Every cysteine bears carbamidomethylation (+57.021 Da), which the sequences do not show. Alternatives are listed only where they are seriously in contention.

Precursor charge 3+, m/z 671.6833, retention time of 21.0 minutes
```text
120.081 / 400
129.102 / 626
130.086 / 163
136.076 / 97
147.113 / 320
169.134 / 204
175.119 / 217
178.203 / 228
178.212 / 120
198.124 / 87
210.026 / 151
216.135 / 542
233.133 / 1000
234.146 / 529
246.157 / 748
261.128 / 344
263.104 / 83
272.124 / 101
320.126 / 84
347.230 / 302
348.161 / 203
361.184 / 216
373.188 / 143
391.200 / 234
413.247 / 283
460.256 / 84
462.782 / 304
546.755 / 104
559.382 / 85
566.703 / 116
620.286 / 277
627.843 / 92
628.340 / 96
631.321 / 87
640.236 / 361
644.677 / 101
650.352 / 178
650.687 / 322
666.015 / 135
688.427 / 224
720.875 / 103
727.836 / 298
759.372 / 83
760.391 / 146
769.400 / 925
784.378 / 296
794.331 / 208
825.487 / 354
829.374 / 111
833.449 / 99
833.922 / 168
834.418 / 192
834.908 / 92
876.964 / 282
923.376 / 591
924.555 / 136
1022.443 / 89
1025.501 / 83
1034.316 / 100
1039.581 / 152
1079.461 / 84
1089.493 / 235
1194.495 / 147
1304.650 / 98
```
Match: M[+15.9949]ISKPADSQDVHELVLSK - almost certain
Chemical formula: C86H145N23O30S
Calculated mass: 2012.0248 Da
Error: +1.6 ppm
Cleavages seen: 14 of 17
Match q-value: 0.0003
Protein: Structural maintenance of chromosomes flexible hinge domain-containing protein 1 (SMCHD1, A6NHR9)
Location: 252-269
Protein's organism: Homo sapiens
Measured neutral mass: 2012.028 Da
Stretches of unproven order: M1-I2, A6-D7, S8-Q9
Labelled peaks: 129.102 y1-H2O | 130.086 y1-NH3 | 147.113 y1 | 216.135 y2-H2O | 233.133 a2 | 234.146 y2 | 261.128 b2 | 347.230 y3 | 348.161 b3 | 413.247 y7^2+ | 462.782 y8^2+ | 559.382 y5 | 627.843 y11^2+ | 628.340 y11^2+ M+1 | 650.352 p-CH4SO^3+ | 650.687 p-CH4SO^3+ M+1 | 666.015 p-NH3^3+ | 688.427 y6 | 720.875 y13^2+ | 727.836 b13^2+ | 759.372 b7 | 760.391 y14-H2O^2+ | 769.400 y14^2+ | 784.378 b14^2+ | 825.487 y7 | 829.374 b8-NH3 | 833.449 y15^2+ | 876.964 y16^2+ | 924.555 y8 | 1025.501 b10-CH4SO | 1039.581 y9 | 1089.493 b10

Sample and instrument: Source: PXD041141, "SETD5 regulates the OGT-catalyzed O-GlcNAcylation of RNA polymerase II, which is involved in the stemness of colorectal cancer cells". The sample analysed here came from Homo sapiens. Conditions of this sample: material: cells; genotype: overexpression of Flag-tagged SETD5 and OGT; treatment: Thiamet-G (OGA inhibitor); extract: anti-FLAG immunoprecipitation, SETD5 gel band in-gel tryptic digest. Protease for the digest: trypsin. The instrument in this experiment was Orbitrap Fusion Lumos; ions were fragmented by HCD.